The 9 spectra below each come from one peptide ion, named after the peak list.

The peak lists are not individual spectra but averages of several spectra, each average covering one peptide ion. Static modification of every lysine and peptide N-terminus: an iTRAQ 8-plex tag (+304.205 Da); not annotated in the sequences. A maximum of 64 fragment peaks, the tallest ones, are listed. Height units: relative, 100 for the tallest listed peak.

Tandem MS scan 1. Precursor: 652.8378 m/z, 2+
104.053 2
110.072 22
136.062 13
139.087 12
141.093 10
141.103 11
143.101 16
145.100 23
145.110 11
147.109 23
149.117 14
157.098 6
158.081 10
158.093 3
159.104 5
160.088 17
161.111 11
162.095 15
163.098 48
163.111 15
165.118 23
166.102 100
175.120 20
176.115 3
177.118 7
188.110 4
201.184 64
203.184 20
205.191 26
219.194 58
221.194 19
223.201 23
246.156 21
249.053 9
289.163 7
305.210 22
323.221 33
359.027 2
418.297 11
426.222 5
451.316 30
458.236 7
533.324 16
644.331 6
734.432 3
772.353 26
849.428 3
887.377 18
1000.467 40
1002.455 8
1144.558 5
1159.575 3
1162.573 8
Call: LDTMNHGGR, probability 0.90
Mods: only the fixed ones
Assigned peaks: 104.05 = immonium M, 110.07 = immonium H, 158.09 = y1-NH3, 175.12 = y1, 289.16 = y3, 305.21 = tag ion, 418.30 = b1, 426.22 = y4, 533.32 = b2, 644.33 = precursor-NH3^2, 772.35 = y7, 887.38 = y8

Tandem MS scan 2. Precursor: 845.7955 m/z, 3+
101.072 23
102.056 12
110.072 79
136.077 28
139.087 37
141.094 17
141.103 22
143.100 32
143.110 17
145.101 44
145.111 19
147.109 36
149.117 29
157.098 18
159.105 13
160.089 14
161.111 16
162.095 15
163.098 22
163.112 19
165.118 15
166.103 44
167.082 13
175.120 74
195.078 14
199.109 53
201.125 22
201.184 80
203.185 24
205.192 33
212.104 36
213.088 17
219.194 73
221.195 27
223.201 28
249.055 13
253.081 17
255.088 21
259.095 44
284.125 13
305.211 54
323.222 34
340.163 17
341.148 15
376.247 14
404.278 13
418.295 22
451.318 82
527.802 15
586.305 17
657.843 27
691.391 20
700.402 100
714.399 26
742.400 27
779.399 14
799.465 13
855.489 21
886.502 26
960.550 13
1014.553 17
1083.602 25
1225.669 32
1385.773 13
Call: PPQDLIDLNPNQSVPTLVDR, probability 0.90
Mods: only the fixed ones
Assigned peaks: 101.07 = immonium Q, 175.12 = y1, 305.21 = tag ion, 586.31 = y5-NH3, 700.40 = y6, 742.40 = b4, 799.47 = y7, 855.49 = b5, 886.50 = y8, 1014.55 = y9, 1083.60 = b7, 1225.67 = y11

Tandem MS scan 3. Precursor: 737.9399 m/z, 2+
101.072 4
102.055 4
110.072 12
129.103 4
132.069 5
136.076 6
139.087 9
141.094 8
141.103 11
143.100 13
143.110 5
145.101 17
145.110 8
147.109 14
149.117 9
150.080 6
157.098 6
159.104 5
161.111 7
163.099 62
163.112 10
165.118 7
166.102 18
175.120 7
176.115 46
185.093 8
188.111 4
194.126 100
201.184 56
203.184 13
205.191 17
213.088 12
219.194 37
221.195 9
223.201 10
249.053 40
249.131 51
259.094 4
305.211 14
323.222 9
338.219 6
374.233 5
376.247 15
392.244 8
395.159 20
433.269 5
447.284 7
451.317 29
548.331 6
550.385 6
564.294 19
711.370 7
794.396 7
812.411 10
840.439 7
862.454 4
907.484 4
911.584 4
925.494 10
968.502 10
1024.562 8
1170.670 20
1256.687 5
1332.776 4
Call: SGDFTLVK, probability 0.90
Mods: only the fixed ones
Assigned peaks: 305.21 = tag ion, 392.24 = b1, 451.32 = y1, 550.39 = y2, 564.29 = b3, 711.37 = b4, 794.40 = b5-H2O, 812.41 = b5, 907.48 = b6-H2O, 911.58 = y5, 925.49 = b6, 1024.56 = b7

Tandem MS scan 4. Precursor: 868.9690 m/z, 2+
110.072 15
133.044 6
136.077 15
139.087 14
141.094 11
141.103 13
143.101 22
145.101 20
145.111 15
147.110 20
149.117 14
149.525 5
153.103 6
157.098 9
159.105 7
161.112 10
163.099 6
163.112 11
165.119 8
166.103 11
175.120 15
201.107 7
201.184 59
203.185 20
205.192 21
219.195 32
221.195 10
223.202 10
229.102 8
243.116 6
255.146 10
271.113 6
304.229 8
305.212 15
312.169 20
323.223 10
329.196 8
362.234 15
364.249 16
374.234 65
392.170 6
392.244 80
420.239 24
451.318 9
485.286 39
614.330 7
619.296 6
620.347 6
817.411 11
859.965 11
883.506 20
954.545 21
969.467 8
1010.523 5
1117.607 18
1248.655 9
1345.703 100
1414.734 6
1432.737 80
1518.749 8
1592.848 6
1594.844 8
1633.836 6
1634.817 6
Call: SPMYAGVIEGVGPR, probability 0.99
Mods: only the fixed ones
Assigned peaks: 136.08 = immonium Y, 175.12 = y1, 255.15 = y2-NH3, 305.21 = tag ion, 312.17 = y3-NH3, 329.20 = y3, 364.25 = a1, 392.17 = int. PMY, 392.24 = b1, 485.29 = y5, 614.33 = y6, 619.30 = int. PMYAGV, 620.35 = b3, 859.97 = precursor-H2O^2, 883.51 = y9, 954.55 = y10, 1117.61 = y11, 1248.66 = y12, 1345.70 = y13

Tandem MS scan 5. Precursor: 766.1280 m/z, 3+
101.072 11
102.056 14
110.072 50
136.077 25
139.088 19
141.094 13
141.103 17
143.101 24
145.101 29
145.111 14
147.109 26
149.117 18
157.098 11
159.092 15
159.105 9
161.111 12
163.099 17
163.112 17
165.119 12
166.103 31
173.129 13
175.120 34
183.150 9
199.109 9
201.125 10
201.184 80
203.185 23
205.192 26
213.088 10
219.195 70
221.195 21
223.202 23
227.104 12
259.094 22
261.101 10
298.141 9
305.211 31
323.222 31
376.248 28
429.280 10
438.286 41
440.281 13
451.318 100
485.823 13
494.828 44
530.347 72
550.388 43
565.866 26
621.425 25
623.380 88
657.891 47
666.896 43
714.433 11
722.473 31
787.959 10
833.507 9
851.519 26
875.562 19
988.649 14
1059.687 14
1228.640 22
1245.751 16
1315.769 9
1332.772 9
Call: RVTITIAADSIETAVK, probability 0.99
Mods: only the fixed ones
Assigned peaks: 102.06 = immonium E, 173.13 = int. VT-CO, 201.13 = int. VT, 305.21 = tag ion, 429.28 = b5-H2O^2, 438.29 = b5^2, 451.32 = y1, 485.82 = b6-H2O^2, 494.83 = b6^2, 530.35 = b7^2, 550.39 = y2, 565.87 = b8^2, 621.43 = y3, 623.38 = b9^2, 657.89 = b10-H2O^2, 666.90 = b10^2, 714.43 = b11-H2O^2, 722.47 = y4, 787.96 = b12^2, 833.51 = y5-H2O, 851.52 = y5, 875.56 = b5, 988.65 = b6, 1059.69 = b7, 1245.75 = b9, 1315.77 = b10-NH3, 1332.77 = b10

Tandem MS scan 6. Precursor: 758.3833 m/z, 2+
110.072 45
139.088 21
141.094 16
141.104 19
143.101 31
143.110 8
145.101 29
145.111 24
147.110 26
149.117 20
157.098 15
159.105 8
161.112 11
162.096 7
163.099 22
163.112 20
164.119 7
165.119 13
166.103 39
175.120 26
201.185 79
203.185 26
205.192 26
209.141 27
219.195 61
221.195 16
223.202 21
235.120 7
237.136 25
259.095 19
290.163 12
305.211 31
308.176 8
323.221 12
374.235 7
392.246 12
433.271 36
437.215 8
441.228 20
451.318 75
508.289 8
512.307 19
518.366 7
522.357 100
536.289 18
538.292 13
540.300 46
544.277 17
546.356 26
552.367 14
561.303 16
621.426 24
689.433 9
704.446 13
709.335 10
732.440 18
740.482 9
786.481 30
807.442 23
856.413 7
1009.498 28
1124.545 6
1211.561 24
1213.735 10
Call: SN(+0.98)SDFVPSTTR, probability 0.90
Mods: deamidation on N2
Assigned peaks: 175.12 = y1, 305.21 = tag ion, 392.25 = b1, 544.28 = y5-NH3, 561.30 = y5, 709.34 = b4, 807.44 = y7, 856.41 = b5, 1009.50 = y9, 1124.55 = y10

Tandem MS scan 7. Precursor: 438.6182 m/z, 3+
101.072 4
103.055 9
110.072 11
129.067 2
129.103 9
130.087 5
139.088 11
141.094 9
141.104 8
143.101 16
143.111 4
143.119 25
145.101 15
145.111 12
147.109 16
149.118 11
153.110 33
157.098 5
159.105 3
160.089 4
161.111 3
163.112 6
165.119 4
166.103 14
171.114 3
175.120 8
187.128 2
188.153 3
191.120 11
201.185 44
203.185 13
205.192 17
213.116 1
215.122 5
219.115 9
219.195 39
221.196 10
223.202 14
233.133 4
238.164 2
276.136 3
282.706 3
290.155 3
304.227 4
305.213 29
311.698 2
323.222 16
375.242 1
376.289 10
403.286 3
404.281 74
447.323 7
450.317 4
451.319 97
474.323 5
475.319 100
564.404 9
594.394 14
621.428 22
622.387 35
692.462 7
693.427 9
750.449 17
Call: VAFAGLK, probability 0.99
Mods: only the fixed ones
Assigned peaks: 101.07 = int. AG-CO, 129.07 = int. AG, 143.12 = int. GL-CO, 171.11 = int. GL, 191.12 = int. AF-CO, 219.12 = int. AF, 276.14 = int. FAG, 282.71 = y2^2, 290.16 = int. AFA, 305.21 = tag ion, 376.29 = a1, 404.28 = b1, 447.32 = a2, 451.32 = y1, 475.32 = b2, 564.40 = y2, 594.39 = a3, 621.43 = y3, 622.39 = b3, 692.46 = y4, 693.43 = b4, 750.45 = b5

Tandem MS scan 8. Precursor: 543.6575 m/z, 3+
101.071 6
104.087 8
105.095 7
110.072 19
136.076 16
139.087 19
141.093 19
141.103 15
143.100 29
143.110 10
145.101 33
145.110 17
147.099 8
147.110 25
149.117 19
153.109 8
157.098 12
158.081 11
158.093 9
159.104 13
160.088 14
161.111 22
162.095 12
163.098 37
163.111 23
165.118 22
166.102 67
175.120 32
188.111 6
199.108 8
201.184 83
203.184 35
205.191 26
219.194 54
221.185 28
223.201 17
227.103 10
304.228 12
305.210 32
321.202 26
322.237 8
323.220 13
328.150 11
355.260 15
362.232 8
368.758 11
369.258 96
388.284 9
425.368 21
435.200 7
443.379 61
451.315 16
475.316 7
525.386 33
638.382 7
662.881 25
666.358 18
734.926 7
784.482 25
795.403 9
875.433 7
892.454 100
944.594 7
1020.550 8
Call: KPETINYR, probability 0.99
Mods: only the fixed ones
Assigned peaks: 136.08 = immonium Y, 158.09 = y1-NH3, 175.12 = y1, 305.21 = tag ion, 328.15 = int. PET, 369.26 = b1^2, 435.20 = y3-NH3, 666.36 = y5, 795.40 = y6, 875.43 = y7-NH3, 892.45 = y7

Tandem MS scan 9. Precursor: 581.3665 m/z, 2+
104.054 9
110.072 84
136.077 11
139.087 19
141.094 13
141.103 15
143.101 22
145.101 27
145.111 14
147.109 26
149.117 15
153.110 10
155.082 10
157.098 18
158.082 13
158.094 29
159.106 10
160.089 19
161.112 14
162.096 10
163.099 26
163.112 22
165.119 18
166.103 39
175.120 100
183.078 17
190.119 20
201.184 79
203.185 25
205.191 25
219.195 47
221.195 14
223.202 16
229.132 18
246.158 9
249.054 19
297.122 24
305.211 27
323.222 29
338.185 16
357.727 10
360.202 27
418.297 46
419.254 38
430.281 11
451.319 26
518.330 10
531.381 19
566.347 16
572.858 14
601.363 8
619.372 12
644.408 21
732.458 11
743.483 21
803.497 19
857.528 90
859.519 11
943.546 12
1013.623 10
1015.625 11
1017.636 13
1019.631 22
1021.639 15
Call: NVTIAIAR, probability 0.99
Mods: only the fixed ones
Assigned peaks: 158.09 = y1-NH3, 175.12 = y1, 229.13 = y2-NH3, 246.16 = y2, 305.21 = tag ion, 419.25 = b1, 430.28 = y4, 518.33 = b2, 572.86 = precursor-NH3^2, 601.36 = b3-H2O, 619.37 = b3, 644.41 = y6, 732.46 = b4, 743.48 = y7, 803.50 = b5

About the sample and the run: The biological material was derived from Escherichia coli. MS2 fragmentation method: HCD.